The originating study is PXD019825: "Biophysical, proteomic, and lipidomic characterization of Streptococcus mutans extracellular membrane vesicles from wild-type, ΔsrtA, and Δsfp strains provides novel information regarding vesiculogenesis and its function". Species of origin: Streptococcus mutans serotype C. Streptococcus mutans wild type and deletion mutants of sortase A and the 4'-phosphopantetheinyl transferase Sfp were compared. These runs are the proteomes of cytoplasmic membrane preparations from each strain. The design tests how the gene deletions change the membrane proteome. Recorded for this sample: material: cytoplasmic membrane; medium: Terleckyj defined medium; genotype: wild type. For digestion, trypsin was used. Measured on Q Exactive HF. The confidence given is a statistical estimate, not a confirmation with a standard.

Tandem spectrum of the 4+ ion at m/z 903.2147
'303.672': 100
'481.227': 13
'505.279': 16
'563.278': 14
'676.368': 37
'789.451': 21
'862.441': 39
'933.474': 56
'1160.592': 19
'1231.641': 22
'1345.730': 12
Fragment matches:
933.47: y9
862.44: y8
676.37: b6
1231.64: y12
789.45: b7
1160.59: y11
505.28: y4
563.28: b5
Suggested sequence: ISAYQILLAQAQSMFANETNALANLANATAMLNK
Confidence in the match: 60%
Competing matches: none